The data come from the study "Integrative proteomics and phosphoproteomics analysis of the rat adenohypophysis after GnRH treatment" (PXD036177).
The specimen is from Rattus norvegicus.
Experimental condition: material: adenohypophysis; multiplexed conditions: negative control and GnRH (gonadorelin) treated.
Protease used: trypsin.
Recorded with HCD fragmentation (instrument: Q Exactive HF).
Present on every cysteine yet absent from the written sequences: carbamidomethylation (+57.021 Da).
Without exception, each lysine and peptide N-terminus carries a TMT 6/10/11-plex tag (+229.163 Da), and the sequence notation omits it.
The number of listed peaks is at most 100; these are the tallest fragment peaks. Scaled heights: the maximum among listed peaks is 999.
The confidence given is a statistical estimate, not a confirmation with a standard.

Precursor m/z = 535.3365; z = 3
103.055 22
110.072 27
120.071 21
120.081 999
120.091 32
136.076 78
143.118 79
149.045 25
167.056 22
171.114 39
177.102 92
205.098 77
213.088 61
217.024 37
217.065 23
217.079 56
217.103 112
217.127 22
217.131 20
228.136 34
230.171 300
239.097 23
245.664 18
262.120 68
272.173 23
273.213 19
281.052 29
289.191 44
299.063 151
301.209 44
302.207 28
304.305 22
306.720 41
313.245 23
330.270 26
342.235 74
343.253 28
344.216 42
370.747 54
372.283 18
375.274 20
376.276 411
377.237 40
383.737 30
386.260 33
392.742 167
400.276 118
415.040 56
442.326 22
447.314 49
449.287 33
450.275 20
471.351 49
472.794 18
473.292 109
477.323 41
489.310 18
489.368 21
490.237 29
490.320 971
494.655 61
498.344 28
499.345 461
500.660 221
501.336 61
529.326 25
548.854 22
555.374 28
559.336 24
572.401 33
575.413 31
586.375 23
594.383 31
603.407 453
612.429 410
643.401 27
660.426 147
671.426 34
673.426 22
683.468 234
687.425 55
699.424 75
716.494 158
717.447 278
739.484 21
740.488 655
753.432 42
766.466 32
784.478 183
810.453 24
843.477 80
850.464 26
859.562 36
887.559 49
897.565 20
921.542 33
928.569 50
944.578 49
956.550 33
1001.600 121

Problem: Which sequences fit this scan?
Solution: AVVLAGFGGLNK, confident, 99%

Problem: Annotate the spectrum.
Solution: 376.276 = y_1; 490.320 = y_2; 245.664 = y_2^2+; 603.407 = y_3; 302.207 = y_3^2+; 660.426 = y_4; 717.447 = y_5; 921.542 = y_7; 301.209 = b_1; 400.276 = b_2; 499.345 = b_3; 612.429 = b_4; 683.468 = b_5; 740.488 = b_6; 887.559 = b_7; 944.578 = b_8; 1001.600 = b_9; 473.292 = y_2-17; 586.375 = y_3-17; 643.401 = y_4-17; 273.213 = a_1; 372.283 = a_2; 471.351 = a_3; 859.562 = a_7; 143.118 = int GL-28; 171.114 = int GL; 177.102 = int GF-28; 205.098 = int GF; 228.136 = int LN; 262.120 = int GFG; 120.081 = imm(F); 230.171 = intact tag

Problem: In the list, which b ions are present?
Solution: b1, b2, b3, b4, b5, b6, b7, b8 and b9.

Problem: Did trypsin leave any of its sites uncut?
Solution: There are none.